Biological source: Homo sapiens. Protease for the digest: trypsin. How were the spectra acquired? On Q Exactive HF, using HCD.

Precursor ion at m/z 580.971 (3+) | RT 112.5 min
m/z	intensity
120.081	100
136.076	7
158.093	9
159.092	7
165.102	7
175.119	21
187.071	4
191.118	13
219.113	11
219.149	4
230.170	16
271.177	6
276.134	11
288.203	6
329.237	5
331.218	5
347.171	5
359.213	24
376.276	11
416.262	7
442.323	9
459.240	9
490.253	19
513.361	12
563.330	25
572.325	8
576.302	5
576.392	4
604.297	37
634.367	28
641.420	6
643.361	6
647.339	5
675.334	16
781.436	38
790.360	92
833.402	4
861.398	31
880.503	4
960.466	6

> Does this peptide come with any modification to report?
Reportable modification: yes; a TMT 6/10/11-plex tag on the N-terminus.

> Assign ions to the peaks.
120.081 [F immonium], 158.093 [y1-17], 175.119 [y1], 187.071 [internal AD], 191.118 [internal FA-28], 219.113 [internal FA], 230.170 [whole tag], 271.177 [y2-17], 276.134 [internal FQ], 288.203 [y2], 331.218 [a1], 347.171 [internal AFQ], 359.213 [b1], 416.262 [y3], 490.253 [b2], 563.330 [y4], 576.302 [a3], 604.297 [b3], 634.367 [y5], 647.339 [a4], 675.334 [b4], 781.436 [y6], 790.360 [b5], 833.402 [a6], 861.398 [b6], 880.503 [y7], 960.466 [b7]

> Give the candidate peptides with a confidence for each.
(tmt)-EMNADAVFAFQLR 99%

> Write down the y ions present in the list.
y1, y2, y3, y4, y5, y6 and y7.